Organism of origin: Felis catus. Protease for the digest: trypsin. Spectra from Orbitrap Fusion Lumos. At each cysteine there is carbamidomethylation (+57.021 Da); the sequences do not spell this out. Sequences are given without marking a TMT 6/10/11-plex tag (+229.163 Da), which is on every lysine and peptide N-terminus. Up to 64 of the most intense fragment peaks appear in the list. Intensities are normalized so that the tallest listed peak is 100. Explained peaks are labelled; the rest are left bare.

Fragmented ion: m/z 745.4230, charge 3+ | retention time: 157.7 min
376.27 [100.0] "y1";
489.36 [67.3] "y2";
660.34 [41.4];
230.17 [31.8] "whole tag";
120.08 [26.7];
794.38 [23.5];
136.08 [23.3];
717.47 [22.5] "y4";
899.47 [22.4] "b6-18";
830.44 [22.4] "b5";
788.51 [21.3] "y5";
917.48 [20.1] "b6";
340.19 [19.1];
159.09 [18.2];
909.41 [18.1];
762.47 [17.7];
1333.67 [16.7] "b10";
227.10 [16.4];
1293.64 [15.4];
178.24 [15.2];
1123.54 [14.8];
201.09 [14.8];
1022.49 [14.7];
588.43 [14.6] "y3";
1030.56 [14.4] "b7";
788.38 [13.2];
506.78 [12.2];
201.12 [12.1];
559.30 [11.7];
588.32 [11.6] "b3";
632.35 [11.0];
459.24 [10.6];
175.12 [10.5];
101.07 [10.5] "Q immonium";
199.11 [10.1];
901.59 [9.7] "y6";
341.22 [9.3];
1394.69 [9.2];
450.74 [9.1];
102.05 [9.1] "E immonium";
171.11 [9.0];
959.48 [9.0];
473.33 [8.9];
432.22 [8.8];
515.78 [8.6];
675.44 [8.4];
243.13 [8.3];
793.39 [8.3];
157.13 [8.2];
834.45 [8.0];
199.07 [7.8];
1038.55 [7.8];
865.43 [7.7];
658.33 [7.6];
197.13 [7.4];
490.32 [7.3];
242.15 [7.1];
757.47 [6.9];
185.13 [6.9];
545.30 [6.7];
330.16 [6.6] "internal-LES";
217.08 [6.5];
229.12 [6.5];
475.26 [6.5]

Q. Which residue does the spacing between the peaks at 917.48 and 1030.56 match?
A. The separation is 113.08, consistent with leucine or isoleucine (L/I) at residue mass 113.08.

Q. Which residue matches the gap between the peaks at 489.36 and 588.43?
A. gap=99.07; residue=valine (V); residue mass=99.07

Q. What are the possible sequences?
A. QTELESLSSELAEVLK (0.99)

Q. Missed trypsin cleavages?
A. Count: 0.

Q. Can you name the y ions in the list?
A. y1, y2, y3, y4, y5 and y6.

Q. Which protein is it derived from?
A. GRIP domain-containing protein (GOLGA4, A0ABI7WRJ9), residues 733 to 748.

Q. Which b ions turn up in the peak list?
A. b3, b5, b6, b7 and b10.